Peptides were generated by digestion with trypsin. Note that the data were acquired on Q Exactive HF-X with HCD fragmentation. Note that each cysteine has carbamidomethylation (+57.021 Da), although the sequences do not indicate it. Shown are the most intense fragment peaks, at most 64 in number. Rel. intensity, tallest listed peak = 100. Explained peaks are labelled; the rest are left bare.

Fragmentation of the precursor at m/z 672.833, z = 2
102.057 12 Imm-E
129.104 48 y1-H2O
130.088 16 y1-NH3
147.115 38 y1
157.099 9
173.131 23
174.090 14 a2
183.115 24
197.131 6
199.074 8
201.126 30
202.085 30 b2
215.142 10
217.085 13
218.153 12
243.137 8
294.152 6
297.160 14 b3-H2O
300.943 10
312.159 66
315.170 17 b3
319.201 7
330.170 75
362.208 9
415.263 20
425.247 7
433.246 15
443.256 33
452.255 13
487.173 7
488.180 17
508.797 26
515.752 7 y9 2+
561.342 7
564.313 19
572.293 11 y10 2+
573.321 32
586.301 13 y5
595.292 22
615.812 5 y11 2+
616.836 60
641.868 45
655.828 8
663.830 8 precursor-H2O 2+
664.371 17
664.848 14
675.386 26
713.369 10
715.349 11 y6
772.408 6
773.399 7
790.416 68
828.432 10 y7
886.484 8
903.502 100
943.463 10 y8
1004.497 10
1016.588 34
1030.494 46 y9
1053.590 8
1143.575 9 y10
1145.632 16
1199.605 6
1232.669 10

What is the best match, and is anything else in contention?
NSISDIEHQSSK
Probability correct: 0.99
Another precursor seems to contribute: LSEIIDNKNTAK [z=2] - b2 201.13, y2 218.15, y3 319.20, b3 330.17, y4 433.25, b4 443.26, y5 561.34, y6 675.39, y7 790.42, y8 903.50, y9 1016.59, y10 1145.63, y11 1232.67